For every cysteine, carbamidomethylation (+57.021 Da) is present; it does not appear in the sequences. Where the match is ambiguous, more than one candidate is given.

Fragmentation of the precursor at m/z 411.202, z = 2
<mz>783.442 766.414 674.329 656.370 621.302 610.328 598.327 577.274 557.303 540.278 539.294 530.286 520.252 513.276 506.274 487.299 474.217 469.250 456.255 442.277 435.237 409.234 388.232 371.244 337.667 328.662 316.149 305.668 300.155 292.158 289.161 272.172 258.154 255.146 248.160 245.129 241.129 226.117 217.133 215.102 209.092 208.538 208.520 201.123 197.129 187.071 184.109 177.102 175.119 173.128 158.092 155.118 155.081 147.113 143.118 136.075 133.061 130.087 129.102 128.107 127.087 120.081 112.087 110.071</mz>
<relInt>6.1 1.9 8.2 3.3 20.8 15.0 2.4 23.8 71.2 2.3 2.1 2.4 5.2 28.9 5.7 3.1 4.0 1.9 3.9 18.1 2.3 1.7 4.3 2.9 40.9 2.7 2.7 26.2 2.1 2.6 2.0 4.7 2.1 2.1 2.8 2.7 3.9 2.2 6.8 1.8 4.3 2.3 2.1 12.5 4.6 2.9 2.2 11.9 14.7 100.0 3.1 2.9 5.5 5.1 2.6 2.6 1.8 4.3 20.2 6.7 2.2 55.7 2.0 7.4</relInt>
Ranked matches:
- FPGM[Oxidation]TPR (0.99)
Modifications: oxidation on M4
Molecular formula: C36H56N10O10S
Monoisotopic mass: 820.3902 Da
Backbone bonds with an ion: 5 of 6
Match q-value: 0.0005
Measured neutral mass: 820.389 Da
Ion assignments: immonium R-NH3 = 112.087, immonium F = 120.081, y1-NH3+ = 158.092, y1+ = 175.119, a2+ = 217.133, b2+ = 245.129, y2-NH3+ = 255.146, y2+ = 272.172, y6-CH4SO++ = 305.668, y6-H2O++ = 328.662, y6++ = 337.667, y4-CH4SO+ = 456.255, y5-CH4SO+ = 513.276, y4+ = 520.252, y5+ = 577.274, y6-CH4SO+ = 610.328, y6+ = 674.329

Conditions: Protein digestion was performed with trypsin. Spectra were acquired by HCD fragmentation; the instrument was Q Exactive.